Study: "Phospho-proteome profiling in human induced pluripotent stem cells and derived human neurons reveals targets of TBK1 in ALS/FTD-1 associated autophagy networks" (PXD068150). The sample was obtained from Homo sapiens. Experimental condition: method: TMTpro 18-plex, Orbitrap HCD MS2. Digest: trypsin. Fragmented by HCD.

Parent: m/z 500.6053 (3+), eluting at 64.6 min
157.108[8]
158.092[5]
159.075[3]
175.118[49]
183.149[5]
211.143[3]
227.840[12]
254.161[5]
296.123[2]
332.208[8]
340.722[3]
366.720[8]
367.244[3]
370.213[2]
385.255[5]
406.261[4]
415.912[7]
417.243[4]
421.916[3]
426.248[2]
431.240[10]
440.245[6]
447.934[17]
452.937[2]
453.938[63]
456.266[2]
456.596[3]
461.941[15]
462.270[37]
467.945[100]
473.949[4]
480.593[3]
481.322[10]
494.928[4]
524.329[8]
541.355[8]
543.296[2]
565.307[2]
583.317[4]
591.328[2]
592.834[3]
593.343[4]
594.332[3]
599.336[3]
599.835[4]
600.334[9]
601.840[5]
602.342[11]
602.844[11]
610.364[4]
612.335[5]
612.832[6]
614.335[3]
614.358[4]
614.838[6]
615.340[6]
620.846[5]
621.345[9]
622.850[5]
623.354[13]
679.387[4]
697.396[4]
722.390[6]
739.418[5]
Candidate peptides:
#1 [TMTpro]-TTRS[Phospho]EPIRR 0.98
Elemental formula: C53[13C]7H108N19[15N]2O21P
Monoisotopic mass: 1498.7942 Da
Bonds covered: 4 of 8
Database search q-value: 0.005
Organism: Homo sapiens
Residues whose order the peaks leave open: T2-R3, S4-E5, P6-R8
Peak identities: y(1) +R at 175.118 | y(4) +PIR at 541.355 | b(1) +[TMTpro]-T at 406.261 | b(3) 2+ +TR at 332.208 | y(1)-H2O at 157.108 | y(1)-NH3 at 158.092 | y(4)-NH3 at 524.329 | y(6)-H3PO4 at 739.418 | y(6)-H3PO4 2+ at 370.213 | b(4)-H3PO4 2+ at 366.720 | b(5)-H3PO4 2+ at 431.240 | b(8)-H3PO4 2+ at 614.358 | precursor-H3PO4 3+ at 467.945 | precursor-NH3 3+ at 494.928 | int PIR at 367.244